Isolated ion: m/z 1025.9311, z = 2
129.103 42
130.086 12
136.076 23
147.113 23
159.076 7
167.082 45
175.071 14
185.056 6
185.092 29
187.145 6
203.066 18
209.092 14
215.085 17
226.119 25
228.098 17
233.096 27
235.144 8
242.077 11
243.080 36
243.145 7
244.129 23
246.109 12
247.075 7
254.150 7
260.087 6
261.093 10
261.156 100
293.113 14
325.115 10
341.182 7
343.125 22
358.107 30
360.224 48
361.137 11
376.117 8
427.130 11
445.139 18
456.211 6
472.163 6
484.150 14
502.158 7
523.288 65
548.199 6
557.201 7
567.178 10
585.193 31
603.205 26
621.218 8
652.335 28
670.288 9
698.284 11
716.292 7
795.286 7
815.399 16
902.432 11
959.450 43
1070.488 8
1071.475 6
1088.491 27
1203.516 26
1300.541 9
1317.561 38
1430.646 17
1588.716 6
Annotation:
129.103  y1-H2O
130.086  y1-NH3
136.076  imm. Y
147.113  y1
159.076  internal GT
175.071  internal DS-CO
185.056  internal DS-H2O
203.066  internal DS
228.098  internal SGT-H2O
233.096  a2
242.077  internal DSG-H2O
243.080  b2-H2O
243.145  y2-H2O
244.129  y2-NH3
246.109  internal SGT
247.075  internal MD
260.087  internal DSG
261.093  b2
261.156  y2
293.113  internal YE
358.107  b3-H2O
360.224  y3
361.137  internal DSGT
376.117  b3
445.139  b4-H2O
502.158  b5-H2O
523.288  y4
603.205  b6-H2O
621.218  b6
652.335  y5
716.292  b7-H2O
815.399  y6
902.432  y7
959.450  y8
1070.488  y9-H2O
1088.491  y9
1203.516  y10
1300.541  y11-NH3
1317.561  y11
1430.646  y12
1588.716  y14
Best match: EMDSGTLNDEGSYEYVNK
How sure: 99%
Modified residues: none
Cleavages seen: 15 of 17
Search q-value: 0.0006
Neutral mass: 2049.848 Da
Order taken from the database: E1-M2, G5-T6

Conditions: Conditions of this sample: organism: Clostridium kluyveri-dominated enrichment culture; material: cell pellet; medium: mineral medium. The digest was prepared with trypsin. Fragment spectra were generated by HCD and measured on Q Exactive.